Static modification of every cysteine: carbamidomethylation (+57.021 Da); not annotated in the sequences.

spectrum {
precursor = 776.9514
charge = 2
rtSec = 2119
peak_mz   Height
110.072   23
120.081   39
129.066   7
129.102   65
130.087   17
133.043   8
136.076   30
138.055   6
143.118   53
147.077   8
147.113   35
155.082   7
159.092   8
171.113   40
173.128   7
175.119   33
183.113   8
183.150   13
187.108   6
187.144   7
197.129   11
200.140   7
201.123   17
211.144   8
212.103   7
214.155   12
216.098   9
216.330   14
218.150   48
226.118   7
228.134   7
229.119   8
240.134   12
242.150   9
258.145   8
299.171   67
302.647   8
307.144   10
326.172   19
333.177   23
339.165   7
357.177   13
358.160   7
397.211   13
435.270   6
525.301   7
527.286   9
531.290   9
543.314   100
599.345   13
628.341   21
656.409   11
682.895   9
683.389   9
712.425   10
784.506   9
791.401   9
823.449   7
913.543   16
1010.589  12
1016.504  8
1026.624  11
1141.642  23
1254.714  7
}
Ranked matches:
1. GIQIDIEKIPIDAK - 0.99
Modifications: none
Chemical formula: C70H121N17O22
Monoisotopic mass: 1551.8872 Da
Precursor mass error: +0.7 ppm
Intensity explained: 65%
Protein: Expressed conserved protein (EmuJ_000573000, A0A068Y567)
Position in protein: 778-791
Species: Echinococcus multilocularis
Order not shown by the fragments: G1-I2, E7-I9, P10-I11
Ion assignments: 147.113 -> y1, 218.150 -> y2, 333.177 -> y3, 543.314 -> y5, 913.543 -> y8, 1026.624 -> y9, 1141.642 -> y10, 1254.714 -> y11, 171.113 -> b2, 299.171 -> b3, 527.286 -> b5, 1010.589 -> b9, 129.102 -> y1-18, 130.087 -> y1-17, 200.140 -> y2-18, 201.123 -> y2-17, 525.301 -> y5-18, 682.895 -> y12-18^2+, 683.389 -> y12-17^2+, 143.118 -> a2, 183.150 -> internal-IP-28, 211.144 -> internal-IP, 214.155 -> internal-IQ-28, 229.119 -> internal-ID, 240.134 -> internal-EK-18, 242.150 -> internal-IQ, 258.145 -> internal-EK, 326.172 -> internal-PID, 357.177 -> internal-QID, 358.160 -> internal-DIE, 397.211 -> internal-PIDA

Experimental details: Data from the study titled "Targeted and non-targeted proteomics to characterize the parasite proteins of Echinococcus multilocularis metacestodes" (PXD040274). Taxonomy: Echinococcus multilocularis. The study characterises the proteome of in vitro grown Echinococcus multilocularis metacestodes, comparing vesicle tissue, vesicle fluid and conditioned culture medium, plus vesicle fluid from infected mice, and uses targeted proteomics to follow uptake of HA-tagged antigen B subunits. Recorded for this sample: material: metacestode vesicle tissue; method: nanoLC C18, Q Exactive, data-dependent label-free. The digest was prepared with trypsin. The method of fragmentation was HCD.